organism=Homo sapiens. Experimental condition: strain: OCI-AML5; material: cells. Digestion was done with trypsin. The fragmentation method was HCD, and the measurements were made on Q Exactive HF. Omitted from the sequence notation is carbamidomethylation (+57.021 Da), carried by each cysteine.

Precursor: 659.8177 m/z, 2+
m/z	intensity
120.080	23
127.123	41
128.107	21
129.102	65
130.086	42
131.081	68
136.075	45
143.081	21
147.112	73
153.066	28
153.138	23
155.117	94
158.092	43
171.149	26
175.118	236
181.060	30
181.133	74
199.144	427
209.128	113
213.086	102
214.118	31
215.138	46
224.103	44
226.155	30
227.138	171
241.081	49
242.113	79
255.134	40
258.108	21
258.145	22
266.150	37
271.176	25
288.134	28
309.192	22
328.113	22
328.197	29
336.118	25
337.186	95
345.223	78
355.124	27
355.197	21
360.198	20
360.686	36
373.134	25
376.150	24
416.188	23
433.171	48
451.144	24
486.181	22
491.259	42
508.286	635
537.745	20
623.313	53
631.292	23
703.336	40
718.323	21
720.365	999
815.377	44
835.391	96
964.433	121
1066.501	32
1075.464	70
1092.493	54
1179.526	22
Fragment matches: 175.118: y1, 345.223: y3, 508.286: y4, 623.313: y5, 720.365: y6, 360.686: y6²⁺, 835.391: y7, 964.433: y8, 1092.493: y9, 1179.526: y10, 227.138: b2, 355.197: b3, 158.092: y1-NH3, 271.176: y2-NH3, 328.197: y3-NH3, 491.259: y4-NH3, 703.336: y6-NH3, 1075.464: y9-NH3, 537.745: y9-H2O²⁺, 209.128: b2-H2O, 337.186: b3-H2O, 199.144: a2, 213.086: DP internal, 258.108: QE internal, 328.113: DPD internal, 336.118: DYG internal, 355.124: QED-H2O internal, 373.134: QED internal, 376.150: PDY internal, 433.171: PDYG internal, 136.075: imm. Y
First choice: [+26.0157]-LSQEDPDYGIR
Reliability: 0.90
Mods: an acetaldehyde adduct on the N-terminus | Monoisotopic mass: 1317.6201 Da | Precursor error: +0.6 ppm | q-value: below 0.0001 | Protein match: Catalase (CAT, P04040) | Location: 253-263 | Observed mass: 1317.621 Da | Order not shown by the fragments: G9-I10